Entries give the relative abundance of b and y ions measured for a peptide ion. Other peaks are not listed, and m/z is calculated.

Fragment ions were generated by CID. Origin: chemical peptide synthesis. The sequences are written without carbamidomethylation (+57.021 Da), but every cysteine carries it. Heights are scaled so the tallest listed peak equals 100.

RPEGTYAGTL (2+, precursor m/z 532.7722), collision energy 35
233.15 | 15 y2+; 254.16 | 12 b2+; 290.17 | 16 y3+; 361.21 | 11 y4+;
383.20 | 8 b3+; 388.19 | 2 b7++; 416.70 | 9 b8++; 440.23 | 7 b4+;
467.22 | 100 b9++; 541.27 | 1 b5+; 682.34 | 2 y7+; 704.34 | 28 b6+;
775.37 | 23 b7+; 811.38 | 3 y8+; 832.39 | 18 b8+; 908.44 | 1 y9+;
933.44 | 18 b9+

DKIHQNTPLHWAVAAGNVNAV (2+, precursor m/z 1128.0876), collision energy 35
357.21 | 1 b3+; 402.23 | 1 y4+; 494.27 | 6 b4+; 516.28 | 1 y5+;
573.30 | 5 y6+; 622.33 | 3 b5+; 644.34 | 7 y7+; 661.35 | 1 y13++;
715.37 | 14 y8+; 721.37 | 2 b12++; 736.37 | 6 b6+; 760.40 | 3 y15++;
770.90 | 4 b13++; 806.42 | 4 b14++; 814.44 | 9 y9+; 817.43 | 2 y16++;
837.42 | 14 b7+; 841.94 | 10 b15++; 870.45 | 5 b16++; 881.46 | 3 y17++;
885.48 | 7 y10+; 927.47 | 25 b17++; 934.47 | 3 b8+; 949.98 | 10 y18++;
977.01 | 39 b18++; 1006.53 | 7 y19++; 1034.03 | 32 b19++; 1047.56 | 17 b9+;
1069.55 | 100 b20++; 1070.57 | 66 y20++; 1071.56 | 15 y11+; 1184.62 | 26 b10+;
1208.62 | 16 y12+; 1321.70 | 2 y13+; 1370.70 | 22 b11+; 1418.75 | 18 y14+;
1441.73 | 21 b12+; 1519.80 | 6 y15+; 1540.80 | 40 b13+; 1611.84 | 27 b14+;
1633.84 | 6 y16+; 1682.88 | 23 b15+; 1739.90 | 3 b16+; 1761.90 | 4 y17+;
1853.94 | 1 b17+; 1898.96 | 1 y18+; 1953.01 | 1 b18+

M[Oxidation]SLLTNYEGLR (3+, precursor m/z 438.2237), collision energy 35
173.12 | 1 y3++; 175.12 | 5 y1+; 235.07 | 1 b2+; 237.64 | 3 y4++;
288.20 | 3 y2+; 319.17 | 9 y5++; 345.22 | 37 y3+; 348.16 | 1 b3+;
376.19 | 1 y6++; 426.71 | 100 y7++; 461.24 | 1 b4+; 474.27 | 23 y4+;
562.29 | 1 b5+; 583.31 | 1 y10++; 637.33 | 5 y5+; 676.33 | 2 b6+;
839.40 | 1 b7+; 968.44 | 1 b8+

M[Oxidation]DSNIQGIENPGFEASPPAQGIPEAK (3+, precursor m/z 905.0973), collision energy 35
263.07 | 1 b2+; 279.17 | 1 y5++; 307.68 | 1 y6++; 347.19 | 2 y3+;
350.10 | 1 b3+; 407.23 | 2 y8++; 444.25 | 64 y4+; 464.14 | 3 b4+;
504.28 | 42 y10++; 547.80 | 18 y11++; 557.33 | 8 y5+; 577.23 | 19 b5+;
583.31 | 11 y12++; 614.35 | 12 y6+; 647.84 | 3 y13++; 705.29 | 18 b6+;
742.41 | 10 y7+; 762.31 | 10 b7+; 798.41 | 37 y16++; 813.45 | 16 y8+;
855.43 | 29 y17++; 875.39 | 29 b8+; 910.50 | 5 y9+; 919.95 | 11 y18++;
976.49 | 8 y19++; 1004.44 | 41 b9+; 1007.55 | 100 y10+; 1069.03 | 8 y21++;
1094.58 | 32 y11+; 1118.48 | 32 b10+; 1125.57 | 10 y22++; 1165.62 | 12 y12+;
1182.60 | 5 y23++; 1215.53 | 5 b11+; 1272.55 | 6 b12+; 1294.66 | 7 y13+;
1419.62 | 7 b13+; 1441.73 | 1 y14+; 1498.75 | 1 y15+; 1548.66 | 7 b14+;
1595.81 | 1 y16+; 1619.70 | 5 b15+; 1706.73 | 23 b16+; 1709.85 | 2 y17+

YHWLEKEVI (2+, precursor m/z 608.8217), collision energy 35
231.17 | 2 y2+; 301.13 | 35 b2+; 309.18 | 1 y5++; 360.21 | 1 y3+;
365.17 | 1 b5++; 429.22 | 6 b6++; 487.21 | 14 b3+; 488.31 | 6 y4+;
493.74 | 10 b7++; 527.29 | 12 y8++; 543.27 | 100 b8++; 600.29 | 14 b4+;
617.35 | 3 y5+; 729.34 | 10 b5+; 730.43 | 11 y6+; 857.43 | 4 b6+;
916.51 | 36 y7+; 986.47 | 7 b7+; 1053.57 | 1 y8+; 1085.54 | 5 b8+

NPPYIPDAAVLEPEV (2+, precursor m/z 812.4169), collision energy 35
247.13 | 1 y2+; 309.16 | 1 b3+; 344.18 | 67 y3+; 472.22 | 3 b4+;
473.22 | 16 y4+; 585.30 | 21 b5+; 586.31 | 21 y5+; 682.36 | 7 b6+;
685.38 | 12 y6+; 756.41 | 6 y7+; 797.38 | 2 b7+; 827.45 | 1 y8+;
868.42 | 4 b8+; 939.46 | 15 b9+; 942.48 | 1 y9+; 1038.53 | 28 b10+;
1039.53 | 40 y10+; 1151.61 | 34 b11+; 1152.61 | 25 y11+; 1280.65 | 100 b12+;
1506.75 | 1 b14+

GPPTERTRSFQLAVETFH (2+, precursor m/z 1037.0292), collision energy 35
303.15 | 1 y2+; 353.18 | 1 b4+; 404.19 | 2 y3+; 482.22 | 1 b5+;
533.24 | 2 y4+; 546.28 | 1 y9++; 565.29 | 1 b10++; 629.32 | 2 b11++;
632.30 | 4 y5+; 638.33 | 3 b6+; 667.85 | 1 y11++; 685.86 | 1 b12++;
703.34 | 4 y6+; 718.37 | 1 y12++; 721.38 | 5 b13++; 739.37 | 2 b7+;
770.92 | 7 b14++; 796.42 | 21 y13++; 816.43 | 2 y7+; 835.44 | 52 b15++;
860.94 | 3 y14++; 885.96 | 6 b16++; 895.47 | 11 b8+; 911.47 | 3 y15++;
944.48 | 3 y8+; 959.49 | 100 b17++; 959.99 | 100 y16++; 982.51 | 1 b9+;
1008.52 | 7 y17++; 1091.55 | 2 y9+; 1129.57 | 2 b10+; 1178.58 | 6 y10+;
1257.63 | 1 b11+; 1334.69 | 2 y11+; 1370.72 | 2 b12+; 1435.73 | 4 y12+;
1441.75 | 1 b13+; 1540.82 | 1 b14+; 1591.83 | 1 y13+; 1669.87 | 1 b15+;
1770.91 | 1 b16+; 1821.92 | 1 y15+; 1917.98 | 1 b17+; 1918.98 | 1 y16+

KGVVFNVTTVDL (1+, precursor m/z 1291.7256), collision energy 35
384.26 | 1 b4+; 447.24 | 1 y4+; 531.33 | 5 b5+; 548.29 | 1 y5+;
645.37 | 5 b6+; 647.36 | 1 y6+; 744.44 | 25 b7+; 761.40 | 2 y7+;
845.49 | 14 b8+; 908.47 | 1 y8+; 946.54 | 21 b9+; 1007.54 | 1 y9+;
1045.60 | 100 b10+; 1106.61 | 1 y10+; 1160.63 | 66 b11+; 1163.63 | 1 y11+

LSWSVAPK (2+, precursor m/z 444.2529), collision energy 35
147.11 | 1 y1+; 201.12 | 26 b2+; 244.17 | 8 y2+; 251.16 | 1 y5++;
315.20 | 7 y3+; 344.19 | 16 y6++; 387.20 | 3 b3+; 387.71 | 3 y7++;
414.27 | 5 y4+; 474.23 | 1 b4+; 501.30 | 30 y5+; 573.30 | 2 b5+;
644.34 | 3 b6+; 687.38 | 100 y6+; 741.39 | 1 b7+; 774.41 | 21 y7+